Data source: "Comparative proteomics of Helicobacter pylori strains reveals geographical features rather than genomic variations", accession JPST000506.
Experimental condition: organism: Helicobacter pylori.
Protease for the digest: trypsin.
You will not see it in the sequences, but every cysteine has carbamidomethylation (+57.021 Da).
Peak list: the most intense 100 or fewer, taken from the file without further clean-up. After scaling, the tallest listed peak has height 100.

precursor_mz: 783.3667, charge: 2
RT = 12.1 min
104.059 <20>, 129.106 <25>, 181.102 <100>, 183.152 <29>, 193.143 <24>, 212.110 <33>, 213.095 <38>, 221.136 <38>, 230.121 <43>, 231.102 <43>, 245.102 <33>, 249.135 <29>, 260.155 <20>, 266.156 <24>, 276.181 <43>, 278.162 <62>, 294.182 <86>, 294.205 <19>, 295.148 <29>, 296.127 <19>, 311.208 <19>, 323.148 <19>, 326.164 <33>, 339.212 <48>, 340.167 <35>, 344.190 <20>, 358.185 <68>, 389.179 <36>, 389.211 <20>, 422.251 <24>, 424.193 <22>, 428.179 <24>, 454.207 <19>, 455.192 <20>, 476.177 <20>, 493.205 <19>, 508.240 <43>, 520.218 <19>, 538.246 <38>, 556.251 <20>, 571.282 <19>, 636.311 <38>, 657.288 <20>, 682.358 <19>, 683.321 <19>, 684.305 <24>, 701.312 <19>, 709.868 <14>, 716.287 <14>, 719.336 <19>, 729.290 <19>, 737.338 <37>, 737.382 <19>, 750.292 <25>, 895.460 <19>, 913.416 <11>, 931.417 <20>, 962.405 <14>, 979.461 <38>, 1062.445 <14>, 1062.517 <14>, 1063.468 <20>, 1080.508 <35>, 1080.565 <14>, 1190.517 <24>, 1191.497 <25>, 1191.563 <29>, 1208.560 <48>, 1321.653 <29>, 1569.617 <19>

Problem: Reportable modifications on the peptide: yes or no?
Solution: Yes, this peptide has oxidation on M1.

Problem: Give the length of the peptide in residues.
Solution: It has 13 residues.

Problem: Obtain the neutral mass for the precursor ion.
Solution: Subtract 1.00728 from the m/z and multiply the result by 2: 1564.719 Da.

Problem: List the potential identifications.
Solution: {"M[Oxidation]PIQTNQTQTEMK": "confident, 99%"}

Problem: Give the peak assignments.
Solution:
ion	m/z
b2	245.102
b3-CH4SO	294.182
b3-H2O	340.167
b3	358.185
y3-H2O	389.179
y4	508.240
y5	636.311
int. PIQTNQ	682.358
b6-H2O	683.321
b6-NH3	684.305
y12++	709.868
y6-H2O	719.336
y6	737.338
b8-NH3	913.416
y8	979.461
y9-H2O	1062.517
y9-NH3	1063.468
y9	1080.508
y10-NH3	1191.563
y10	1208.560
y11	1321.653

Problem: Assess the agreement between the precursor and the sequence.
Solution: The expected m/z is 783.3685, making the error -2.3 ppm.